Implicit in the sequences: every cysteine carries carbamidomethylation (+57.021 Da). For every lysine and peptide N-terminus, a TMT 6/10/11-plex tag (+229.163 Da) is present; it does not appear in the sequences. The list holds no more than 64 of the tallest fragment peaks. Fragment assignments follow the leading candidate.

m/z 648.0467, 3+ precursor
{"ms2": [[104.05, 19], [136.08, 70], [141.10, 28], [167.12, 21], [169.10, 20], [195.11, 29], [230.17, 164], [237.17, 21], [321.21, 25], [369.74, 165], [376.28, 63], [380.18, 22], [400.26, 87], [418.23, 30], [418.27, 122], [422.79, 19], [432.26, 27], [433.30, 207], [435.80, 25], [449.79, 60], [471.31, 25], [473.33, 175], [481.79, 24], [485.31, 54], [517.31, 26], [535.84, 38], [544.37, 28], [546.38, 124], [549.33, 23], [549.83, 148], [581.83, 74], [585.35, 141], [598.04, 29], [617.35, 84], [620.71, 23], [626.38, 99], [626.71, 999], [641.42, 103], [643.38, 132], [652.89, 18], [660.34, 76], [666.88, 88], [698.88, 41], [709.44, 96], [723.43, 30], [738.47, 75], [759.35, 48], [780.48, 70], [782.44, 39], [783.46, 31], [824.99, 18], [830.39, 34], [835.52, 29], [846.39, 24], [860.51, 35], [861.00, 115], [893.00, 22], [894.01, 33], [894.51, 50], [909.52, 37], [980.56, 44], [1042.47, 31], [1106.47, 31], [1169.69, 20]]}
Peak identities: y1 (376.28) | y2 (433.30) | y3 (546.38) | y4 (709.44) | y5 (780.48) | y6 (909.52) | y7 (980.56) | y10^2 (783.46) | b3^2 (432.26) | b4^2 (481.79) | b5^2 (517.31) | b6^2 (581.83) | b7^2 (617.35) | b8^2 (698.88) | b7-64 (1169.69) | parent-64^3 (626.71) | M immonium (104.05) | Y immonium (136.08) | intact tag (230.17)
Sequence: M(ox)KEVAEAYLGK
Confidence: high, 99%
PTMs: oxidation on M1
Chemical formula: C79[13C]12H151N16[15N]3O24S
Theoretical neutral mass: 1941.1214 Da
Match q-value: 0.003
Stretches of unproven order: K2-E3

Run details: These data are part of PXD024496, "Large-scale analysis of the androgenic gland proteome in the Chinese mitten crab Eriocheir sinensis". Organism of origin: Eriocheir sinensis. The sample: material: androgenic gland. Digestion was done with trypsin. The peptide ions were fragmented by HCD; the mass spectrometer was Q Exactive HF.